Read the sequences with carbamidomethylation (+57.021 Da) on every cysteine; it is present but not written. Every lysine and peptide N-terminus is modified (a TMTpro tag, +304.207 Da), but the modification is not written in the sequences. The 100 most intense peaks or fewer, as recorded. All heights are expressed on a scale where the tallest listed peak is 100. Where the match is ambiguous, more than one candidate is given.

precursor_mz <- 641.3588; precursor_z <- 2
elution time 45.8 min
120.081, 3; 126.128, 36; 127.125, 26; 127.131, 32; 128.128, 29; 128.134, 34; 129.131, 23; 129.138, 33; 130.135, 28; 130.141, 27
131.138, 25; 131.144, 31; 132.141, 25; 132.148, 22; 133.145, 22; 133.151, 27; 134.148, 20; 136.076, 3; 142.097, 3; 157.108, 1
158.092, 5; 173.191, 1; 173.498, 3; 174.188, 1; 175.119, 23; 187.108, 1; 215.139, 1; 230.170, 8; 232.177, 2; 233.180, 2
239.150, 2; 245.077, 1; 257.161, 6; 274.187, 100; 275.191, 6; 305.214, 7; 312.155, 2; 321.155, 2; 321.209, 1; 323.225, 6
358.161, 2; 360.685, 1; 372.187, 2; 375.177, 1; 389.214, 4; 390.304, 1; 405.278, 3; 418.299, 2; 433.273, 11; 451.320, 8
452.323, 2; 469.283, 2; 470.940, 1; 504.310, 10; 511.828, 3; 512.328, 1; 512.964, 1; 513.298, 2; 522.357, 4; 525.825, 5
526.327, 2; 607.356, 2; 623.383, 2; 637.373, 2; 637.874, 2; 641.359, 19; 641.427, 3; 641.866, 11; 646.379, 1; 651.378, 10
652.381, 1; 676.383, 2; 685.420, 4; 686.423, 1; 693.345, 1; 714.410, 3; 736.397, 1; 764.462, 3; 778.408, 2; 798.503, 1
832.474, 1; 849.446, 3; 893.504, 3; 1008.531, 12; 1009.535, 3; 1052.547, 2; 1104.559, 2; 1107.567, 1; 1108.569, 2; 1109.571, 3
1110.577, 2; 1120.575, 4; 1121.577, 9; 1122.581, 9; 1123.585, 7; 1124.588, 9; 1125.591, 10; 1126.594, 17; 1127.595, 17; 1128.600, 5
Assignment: QAFLEDVR
Certainty: 0.99
Lower-ranked matches: none in contention
PTMs: only the fixed ones | Precursor mass error: -1.5 ppm | Share of listed intensity explained: 78% | Cleavages seen: 7 of 7 | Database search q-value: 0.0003 | Order not shown by the fragments: none
What each peak is:
  175.119 y1
  274.187 y2
  389.214 y3
  778.408 y6
  849.446 y7
  433.273 b1
  504.310 b2
  651.378 b3
  764.462 b4
  893.504 b5
  1008.531 b6
  157.108 y1-H2O
  158.092 y1-NH3
  257.161 y2-NH3
  372.187 y3-NH3
  405.278 a1
  623.383 a3
  641.359 precursor++
  245.077 internal ED
  358.161 internal LED
  120.081 immonium F
  305.214 cleaved tag
  126.128 tag reporter
  127.125 tag reporter
  127.131 tag reporter
  128.128 tag reporter
  128.134 tag reporter
  129.131 tag reporter
  129.138 tag reporter
  130.135 tag reporter
  130.141 tag reporter
  131.138 tag reporter
  131.144 tag reporter
  132.141 tag reporter
  132.148 tag reporter
  133.145 tag reporter
  133.151 tag reporter
  134.148 tag reporter
  275.191 y2 isotope
  641.866 precursor++ isotope
  652.381 b3 isotope
  1009.535 b6 isotope

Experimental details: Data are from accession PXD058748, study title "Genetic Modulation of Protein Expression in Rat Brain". The sample analysed here came from Rattus norvegicus. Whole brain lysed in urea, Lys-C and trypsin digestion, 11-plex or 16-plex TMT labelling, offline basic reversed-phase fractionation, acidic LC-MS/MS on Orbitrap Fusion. The sample: material: whole brain. Enzyme: trypsin. Instrument: Orbitrap Fusion; fragmentation: HCD.